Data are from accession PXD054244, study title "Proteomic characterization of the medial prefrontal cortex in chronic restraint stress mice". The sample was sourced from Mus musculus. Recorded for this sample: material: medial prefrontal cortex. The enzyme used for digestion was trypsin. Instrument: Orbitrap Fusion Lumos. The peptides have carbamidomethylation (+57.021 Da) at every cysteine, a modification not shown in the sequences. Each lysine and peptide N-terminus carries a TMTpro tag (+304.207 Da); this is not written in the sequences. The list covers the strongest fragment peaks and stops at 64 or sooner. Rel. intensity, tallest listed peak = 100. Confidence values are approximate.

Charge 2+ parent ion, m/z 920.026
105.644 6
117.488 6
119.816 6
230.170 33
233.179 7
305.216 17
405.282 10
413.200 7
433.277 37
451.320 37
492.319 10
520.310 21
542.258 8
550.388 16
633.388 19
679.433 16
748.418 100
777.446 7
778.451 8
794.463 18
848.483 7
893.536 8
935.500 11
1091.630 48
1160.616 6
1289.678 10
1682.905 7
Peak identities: intact tag (305.216), a1+ (405.282), b1+ (433.277), y1+ (451.320), a2+ (492.319), b2+ (520.310), y2+ (550.388), b3+ (633.388), y3+ (679.433), b4+ (748.418), y4-NH3+ (777.446), y4+ (794.463), y5+ (893.536), y7+ (1091.630), b8+ (1160.616), b9+ (1289.678)
What it could be: {"QSLDPTVDEVK": "99%"}
Formula: C68[13C]14H137N15[15N]4O27
Bonds covered: 9 of 10
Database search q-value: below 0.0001
Source protein: Regulatory-associated protein of mTOR (Rptor, Q8K4Q0)
Position in protein: 121-131
Species: Mus musculus